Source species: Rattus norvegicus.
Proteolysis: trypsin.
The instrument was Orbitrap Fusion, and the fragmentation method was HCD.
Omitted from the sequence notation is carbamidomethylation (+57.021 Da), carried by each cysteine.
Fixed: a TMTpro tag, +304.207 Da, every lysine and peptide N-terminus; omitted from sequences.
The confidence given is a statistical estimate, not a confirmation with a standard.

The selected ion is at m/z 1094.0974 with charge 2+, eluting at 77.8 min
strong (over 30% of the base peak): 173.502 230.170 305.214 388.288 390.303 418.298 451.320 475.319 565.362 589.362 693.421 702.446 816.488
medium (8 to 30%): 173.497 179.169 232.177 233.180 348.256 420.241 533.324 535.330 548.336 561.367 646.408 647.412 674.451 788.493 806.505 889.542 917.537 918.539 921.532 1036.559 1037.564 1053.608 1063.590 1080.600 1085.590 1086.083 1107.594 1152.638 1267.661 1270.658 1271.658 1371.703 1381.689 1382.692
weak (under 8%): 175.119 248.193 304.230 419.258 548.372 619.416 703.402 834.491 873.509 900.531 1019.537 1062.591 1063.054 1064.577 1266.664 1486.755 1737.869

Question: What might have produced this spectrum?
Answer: LGNINTYADDLQNK (confidence 99%)

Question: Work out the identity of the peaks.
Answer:
intact tag	305.214
b_1	418.298
b_3	589.362
y_1	451.320
y_2	565.362
a_1	390.303
b_4	702.446
b_5	816.488
b_2	475.319
y_3	693.421
y_4	806.505
y_5	921.532
a_4	674.451
b_10 13C	1382.692
b_10	1381.689
y_7	1107.594
parent-NH3 2+ 13C	1086.083
b_7	1080.600
a_3	561.367
b_6	917.537
y_4-H2O	788.493
y_8 13C	1271.658
y_2-NH3	548.336
parent-NH3 2+	1085.590
y_6	1036.559
a_6	889.542
b_7-H2O 13C	1063.590
y_9	1371.703
y_8	1270.658
b_9	1266.664
y_6-NH3	1019.537
b_7-H2O	1062.591

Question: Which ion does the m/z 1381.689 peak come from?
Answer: The ion at m/z 1381.689 is b_10, corresponding to the first 10 residues (LGNINTYADD), charge 1+.